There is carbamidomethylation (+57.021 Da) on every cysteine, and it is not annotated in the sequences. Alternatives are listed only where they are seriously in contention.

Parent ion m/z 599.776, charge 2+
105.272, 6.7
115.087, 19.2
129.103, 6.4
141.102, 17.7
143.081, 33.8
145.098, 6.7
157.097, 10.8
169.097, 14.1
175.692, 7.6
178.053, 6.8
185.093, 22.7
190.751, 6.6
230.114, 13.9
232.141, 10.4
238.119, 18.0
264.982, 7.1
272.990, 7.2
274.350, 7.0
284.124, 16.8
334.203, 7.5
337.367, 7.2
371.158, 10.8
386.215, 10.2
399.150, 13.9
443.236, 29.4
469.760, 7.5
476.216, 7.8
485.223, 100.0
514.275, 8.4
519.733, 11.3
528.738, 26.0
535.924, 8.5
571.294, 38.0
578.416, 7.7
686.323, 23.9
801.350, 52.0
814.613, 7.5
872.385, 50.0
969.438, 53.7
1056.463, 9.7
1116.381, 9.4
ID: AASPADDGAGPGGR
Estimated confidence: almost certain
Alternative assignments: none
Modifications: none
Elemental formula: C47H75N17O20
Monoisotopic mass: 1197.5374 Da
Share of listed intensity explained: 82%
Backbone bonds with an ion: 10 of 13
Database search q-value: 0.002
From protein: Ferric chelate reductase 1 like (FRRS1L, A0A4X1VBQ4)
Residues: 27-40
Organism: Sus scrofa
Neutral mass: 1197.537 Da
Termini: one end was not made by the enzyme
Order taken from the database: P11-G12, G13-R14
Annotated peaks:
232.141 y2
386.215 y4
443.236 y5
514.275 y6
571.294 y7
686.323 y8
801.350 y9
872.385 y10
969.438 y11
485.223 y11++
1056.463 y12
528.738 y12++
143.081 b2
230.114 b3
476.216 y11-H2O++
519.733 y12-H2O++
115.087 a2
141.102 internal PA-CO
157.097 internal SP-CO
169.097 internal PA
185.093 internal SP
284.124 internal PAD
371.158 internal SPAD
399.150 internal PADD

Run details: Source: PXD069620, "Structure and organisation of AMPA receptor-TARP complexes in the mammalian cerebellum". The analysed material came from Sus scrofa domesticus. Experimental condition: material: cerebellar synaptosome AMPA receptor complexes; treatment: GluA4 nanobody (Nb74) pull-down. Protease: trypsin. Acquisition: HCD on Q Exactive Plus.